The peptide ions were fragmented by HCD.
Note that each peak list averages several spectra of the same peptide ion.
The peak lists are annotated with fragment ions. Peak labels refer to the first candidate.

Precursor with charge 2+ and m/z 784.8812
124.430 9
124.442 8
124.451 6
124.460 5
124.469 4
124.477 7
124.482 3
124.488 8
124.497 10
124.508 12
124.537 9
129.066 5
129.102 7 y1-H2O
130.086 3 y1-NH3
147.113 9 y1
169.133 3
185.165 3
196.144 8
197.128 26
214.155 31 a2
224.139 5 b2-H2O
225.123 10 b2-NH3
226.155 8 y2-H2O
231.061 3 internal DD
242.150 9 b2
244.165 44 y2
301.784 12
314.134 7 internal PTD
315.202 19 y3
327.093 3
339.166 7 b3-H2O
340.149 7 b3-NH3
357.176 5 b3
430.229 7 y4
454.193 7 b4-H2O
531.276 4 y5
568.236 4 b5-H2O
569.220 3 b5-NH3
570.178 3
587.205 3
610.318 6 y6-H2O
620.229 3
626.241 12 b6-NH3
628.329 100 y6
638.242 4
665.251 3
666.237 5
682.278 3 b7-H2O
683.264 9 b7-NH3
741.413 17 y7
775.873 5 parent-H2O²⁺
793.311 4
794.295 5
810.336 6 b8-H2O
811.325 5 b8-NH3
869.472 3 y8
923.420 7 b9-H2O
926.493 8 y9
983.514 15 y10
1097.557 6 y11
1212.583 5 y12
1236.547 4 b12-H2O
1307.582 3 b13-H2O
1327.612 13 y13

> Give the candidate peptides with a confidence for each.
QLDDNGGQIPTDAPK
Estimated probability: 0.99

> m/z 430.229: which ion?
At m/z 430.229 the ion is y4, which denotes the last 4 residues (DAPK), charge 1+.

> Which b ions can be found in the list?
b2 and b3.

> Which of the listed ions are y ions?
y1, y2, y3, y4, y5, y6, y7, y8, y9, y10, y11, y12 and y13.